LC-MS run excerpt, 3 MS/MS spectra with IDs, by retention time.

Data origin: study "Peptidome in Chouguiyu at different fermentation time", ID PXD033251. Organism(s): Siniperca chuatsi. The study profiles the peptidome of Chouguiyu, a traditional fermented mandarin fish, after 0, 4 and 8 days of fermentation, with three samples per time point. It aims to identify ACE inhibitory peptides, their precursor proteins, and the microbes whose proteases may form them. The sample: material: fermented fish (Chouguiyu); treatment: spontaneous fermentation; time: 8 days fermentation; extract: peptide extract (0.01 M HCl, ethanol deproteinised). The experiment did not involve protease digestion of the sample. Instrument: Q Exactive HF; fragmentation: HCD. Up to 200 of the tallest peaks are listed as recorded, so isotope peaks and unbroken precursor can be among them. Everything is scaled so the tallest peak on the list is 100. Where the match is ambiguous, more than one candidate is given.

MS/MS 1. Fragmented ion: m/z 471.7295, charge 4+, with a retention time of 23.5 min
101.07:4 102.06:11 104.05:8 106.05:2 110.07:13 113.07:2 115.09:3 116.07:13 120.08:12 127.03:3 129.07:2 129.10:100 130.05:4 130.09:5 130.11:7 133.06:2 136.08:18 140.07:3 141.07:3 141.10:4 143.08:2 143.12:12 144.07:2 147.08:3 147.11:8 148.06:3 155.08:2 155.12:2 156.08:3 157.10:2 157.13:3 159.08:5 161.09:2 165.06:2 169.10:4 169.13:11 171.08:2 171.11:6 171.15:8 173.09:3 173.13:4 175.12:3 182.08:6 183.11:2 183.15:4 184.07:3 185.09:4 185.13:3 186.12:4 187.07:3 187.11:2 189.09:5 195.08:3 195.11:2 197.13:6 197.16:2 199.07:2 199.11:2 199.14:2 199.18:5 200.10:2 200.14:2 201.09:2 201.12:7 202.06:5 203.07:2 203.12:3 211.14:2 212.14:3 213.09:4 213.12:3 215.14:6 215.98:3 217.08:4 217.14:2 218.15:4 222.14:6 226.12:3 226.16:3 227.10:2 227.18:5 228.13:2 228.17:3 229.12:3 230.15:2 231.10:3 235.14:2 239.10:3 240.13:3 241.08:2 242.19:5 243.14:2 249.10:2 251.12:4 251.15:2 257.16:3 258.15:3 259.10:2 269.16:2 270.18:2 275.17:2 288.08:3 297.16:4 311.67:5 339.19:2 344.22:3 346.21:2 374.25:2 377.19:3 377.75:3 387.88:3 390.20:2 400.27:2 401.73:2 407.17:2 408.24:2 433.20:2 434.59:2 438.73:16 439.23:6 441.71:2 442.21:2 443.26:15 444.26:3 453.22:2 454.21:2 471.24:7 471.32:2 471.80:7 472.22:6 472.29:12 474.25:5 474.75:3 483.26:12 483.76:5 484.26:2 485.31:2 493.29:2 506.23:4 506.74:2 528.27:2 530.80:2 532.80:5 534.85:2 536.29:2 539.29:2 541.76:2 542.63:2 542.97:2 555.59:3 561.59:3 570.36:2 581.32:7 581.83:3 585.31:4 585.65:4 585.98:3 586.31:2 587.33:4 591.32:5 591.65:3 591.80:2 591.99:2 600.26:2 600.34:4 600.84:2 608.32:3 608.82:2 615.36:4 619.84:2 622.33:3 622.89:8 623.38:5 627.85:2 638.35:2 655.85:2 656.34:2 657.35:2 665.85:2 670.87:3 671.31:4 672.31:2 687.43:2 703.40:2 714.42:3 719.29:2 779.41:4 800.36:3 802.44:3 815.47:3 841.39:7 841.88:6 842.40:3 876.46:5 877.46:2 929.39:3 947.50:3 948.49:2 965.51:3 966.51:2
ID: KVQHEMEEAQERADIA (90%)
Molecular formula: C77H126N24O29S
Bonds covered: 8 of 15
Peak annotations: [(101.07, "immonium Q"), (102.06, "immonium E"), (104.05, "immonium M"), (110.07, "immonium H"), (185.13, "y2-H2O+"), (211.14, "b2-NH3+"), (228.17, "b2+"), (311.67, "b5++"), (377.19, "b6++"), (433.20, "b7-NH3++"), (441.71, "b7++"), (442.21, "b7++ isotope"), (493.29, "b4+"), (506.23, "b8++"), (506.74, "b8++ isotope"), (528.27, "y5-NH3+"), (541.76, "b9++"), (622.33, "b5+"), (656.34, "y6-H2O+"), (841.39, "b14++"), (841.88, "b14++ isotope")]

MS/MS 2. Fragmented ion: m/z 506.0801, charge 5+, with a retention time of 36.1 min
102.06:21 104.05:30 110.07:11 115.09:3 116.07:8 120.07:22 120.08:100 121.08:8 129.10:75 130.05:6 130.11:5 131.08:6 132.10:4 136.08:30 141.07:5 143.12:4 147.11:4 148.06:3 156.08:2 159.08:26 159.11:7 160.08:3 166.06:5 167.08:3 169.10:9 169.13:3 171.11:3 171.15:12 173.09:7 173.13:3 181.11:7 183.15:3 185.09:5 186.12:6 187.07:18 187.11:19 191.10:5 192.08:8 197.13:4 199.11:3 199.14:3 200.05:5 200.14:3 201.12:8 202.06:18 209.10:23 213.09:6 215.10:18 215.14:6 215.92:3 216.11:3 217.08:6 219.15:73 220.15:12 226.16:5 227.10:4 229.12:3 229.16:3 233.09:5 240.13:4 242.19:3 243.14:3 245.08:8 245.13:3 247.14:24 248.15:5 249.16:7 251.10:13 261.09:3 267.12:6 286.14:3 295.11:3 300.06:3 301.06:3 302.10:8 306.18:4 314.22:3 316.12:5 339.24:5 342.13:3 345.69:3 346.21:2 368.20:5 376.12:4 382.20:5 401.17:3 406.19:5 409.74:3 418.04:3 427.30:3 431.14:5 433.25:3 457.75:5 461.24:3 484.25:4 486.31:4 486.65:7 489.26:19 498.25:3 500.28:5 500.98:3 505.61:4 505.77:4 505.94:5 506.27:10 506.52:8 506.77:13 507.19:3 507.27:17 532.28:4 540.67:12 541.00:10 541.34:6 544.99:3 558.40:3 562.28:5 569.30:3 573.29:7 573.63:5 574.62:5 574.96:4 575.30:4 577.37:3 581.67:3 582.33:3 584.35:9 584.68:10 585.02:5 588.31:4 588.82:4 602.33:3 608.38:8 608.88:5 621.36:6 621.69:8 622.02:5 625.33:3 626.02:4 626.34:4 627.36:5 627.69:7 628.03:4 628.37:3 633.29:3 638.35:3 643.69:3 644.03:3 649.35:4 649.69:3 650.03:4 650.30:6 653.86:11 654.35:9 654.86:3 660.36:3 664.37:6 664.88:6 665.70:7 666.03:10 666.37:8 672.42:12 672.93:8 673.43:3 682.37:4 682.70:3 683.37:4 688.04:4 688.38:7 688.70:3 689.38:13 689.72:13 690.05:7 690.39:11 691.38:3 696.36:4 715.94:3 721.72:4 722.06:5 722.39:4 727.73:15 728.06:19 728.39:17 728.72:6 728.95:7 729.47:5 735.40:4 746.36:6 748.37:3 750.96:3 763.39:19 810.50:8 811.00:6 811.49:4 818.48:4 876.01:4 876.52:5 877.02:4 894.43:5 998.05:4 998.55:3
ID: FVVDADEMYLKGKLVKKEGGKAT (99%)
Molecular formula: C114H188N28O34S
Bonds covered: 16 of 22
Peak annotations: [(102.06, "y1-H2O+"), (104.05, "immonium M"), (120.07, "y1+"), (120.08, "immonium F"), (121.08, "immonium F isotope"), (136.08, "immonium Y"), (159.08, "internal-DA-CO"), (160.08, "internal-DA-CO isotope"), (171.15, "internal-VV-CO"), (173.09, "y2-H2O+"), (186.12, "internal-KG"), (187.07, "internal-DA"), (187.11, "internal-VD-CO"), (191.10, "y2+"), (199.14, "internal-VV"), (200.14, "internal-KA"), (215.10, "internal-VD"), (217.08, "internal-DE-CO"), (219.15, "a2+"), (220.15, "a2+ isotope"), (233.09, "internal-EM-CO"), (242.19, "internal-LK"), (245.08, "internal-DE"), (247.14, "b2+"), (248.15, "b2+ isotope"), (261.09, "internal-EM"), (267.12, "internal-MY-CO"), (286.14, "internal-VDA"), (295.11, "internal-MY"), (302.10, "internal-DAD"), (314.22, "internal-KGK"), (316.12, "internal-ADE"), (345.69, "y7++"), (346.21, "b3+"), (376.12, "internal-DEM"), (401.17, "internal-VDAD"), (409.74, "y8++"), (427.30, "internal-LKGK"), (431.14, "internal-DADE"), (433.25, "y5+"), (461.24, "b4+"), (486.31, "y14+++"), (532.28, "b5+"), (540.67, "y15+++"), (541.00, "y15+++ isotope"), (541.34, "y15+++ 2nd isotope"), (562.28, "y6+"), (584.35, "y16+++"), (584.68, "y16+++ isotope"), (585.02, "y16+++ 2nd isotope"), (608.38, "y12++"), (608.88, "y12++ isotope"), (627.36, "y17+++"), (627.69, "y17+++ isotope"), (628.03, "y17+++ 2nd isotope"), (628.37, "y17+++ 3rd isotope"), (665.70, "y18+++"), (666.03, "y18+++ isotope"), (666.37, "y18+++ 2nd isotope"), (672.42, "y13++"), (672.93, "y13++ isotope"), (673.43, "y13++ 2nd isotope"), (689.38, "y19+++"), (689.72, "y19+++ isotope"), (690.05, "y19+++ 2nd isotope"), (690.39, "y19+++ 3rd isotope"), (727.73, "y20+++"), (728.06, "y20+++ isotope"), (728.39, "y20+++ 2nd isotope"), (728.72, "y20+++ 3rd isotope"), (728.95, "y14++"), (810.50, "y15++"), (811.00, "y15++ isotope"), (818.48, "y8+"), (876.01, "y16++"), (876.52, "y16++ isotope"), (877.02, "y16++ 2nd isotope"), (998.05, "y18++"), (998.55, "y18++ isotope")]

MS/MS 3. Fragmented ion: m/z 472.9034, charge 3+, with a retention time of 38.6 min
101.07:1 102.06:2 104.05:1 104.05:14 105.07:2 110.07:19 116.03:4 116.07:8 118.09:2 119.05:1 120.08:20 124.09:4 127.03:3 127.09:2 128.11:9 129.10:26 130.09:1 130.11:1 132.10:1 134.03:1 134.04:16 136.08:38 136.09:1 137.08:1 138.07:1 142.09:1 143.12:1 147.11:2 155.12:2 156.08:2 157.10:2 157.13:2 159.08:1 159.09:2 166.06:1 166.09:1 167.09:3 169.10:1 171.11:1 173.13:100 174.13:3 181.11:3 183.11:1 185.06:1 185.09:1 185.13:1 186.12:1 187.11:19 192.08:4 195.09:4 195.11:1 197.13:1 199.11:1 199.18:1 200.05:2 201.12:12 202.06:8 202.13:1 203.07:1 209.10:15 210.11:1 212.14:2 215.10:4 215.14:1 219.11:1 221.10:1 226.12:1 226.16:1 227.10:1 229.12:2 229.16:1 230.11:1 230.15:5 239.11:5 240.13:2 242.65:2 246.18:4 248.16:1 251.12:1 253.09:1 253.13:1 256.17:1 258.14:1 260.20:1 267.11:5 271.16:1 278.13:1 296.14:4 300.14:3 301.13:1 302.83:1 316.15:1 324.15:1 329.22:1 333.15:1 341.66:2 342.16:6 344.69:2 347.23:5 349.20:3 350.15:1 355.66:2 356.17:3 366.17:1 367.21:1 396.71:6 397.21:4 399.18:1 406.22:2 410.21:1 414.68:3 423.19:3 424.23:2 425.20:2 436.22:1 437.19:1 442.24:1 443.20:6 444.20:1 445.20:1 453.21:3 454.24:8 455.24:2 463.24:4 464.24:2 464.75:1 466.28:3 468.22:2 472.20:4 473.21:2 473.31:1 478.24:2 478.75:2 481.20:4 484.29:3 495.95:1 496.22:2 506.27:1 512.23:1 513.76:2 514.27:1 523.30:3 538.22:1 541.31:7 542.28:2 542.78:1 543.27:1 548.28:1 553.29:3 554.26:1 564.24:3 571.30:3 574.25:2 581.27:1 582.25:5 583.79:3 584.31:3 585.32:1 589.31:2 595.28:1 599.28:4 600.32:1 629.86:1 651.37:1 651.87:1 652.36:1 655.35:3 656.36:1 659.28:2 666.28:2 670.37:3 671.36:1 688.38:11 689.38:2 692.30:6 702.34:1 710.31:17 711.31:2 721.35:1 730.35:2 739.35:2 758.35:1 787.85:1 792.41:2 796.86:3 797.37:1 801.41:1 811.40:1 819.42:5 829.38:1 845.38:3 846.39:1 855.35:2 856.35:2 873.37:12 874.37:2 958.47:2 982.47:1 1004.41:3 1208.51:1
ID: AHFSLVHYAGTVD (99%)
Molecular formula: C65H93N17O19
Bonds covered: 9 of 12
Peak annotations: [(110.07, "immonium H"), (116.03, "y1-H2O+"), (120.08, "immonium F"), (134.04, "y1+"), (136.08, "immonium Y"), (137.08, "immonium Y isotope"), (181.11, "a2+"), (209.10, "b2+"), (210.11, "b2+ isotope"), (215.10, "y2-H2O+"), (230.11, "internal-AGT"), (240.13, "internal-GTV-H2O"), (258.14, "internal-GTV"), (316.15, "y3-H2O+"), (356.17, "b3+"), (396.71, "b7++"), (397.21, "b7++ isotope"), (425.20, "b4-H2O+"), (443.20, "b4+"), (478.24, "b8++"), (513.76, "b9++"), (542.28, "b10++"), (542.78, "b10++ isotope"), (543.27, "b10++ 2nd isotope"), (583.79, "b11-H2O++"), (655.35, "b6+"), (656.36, "b6+ isotope"), (792.41, "b7+")]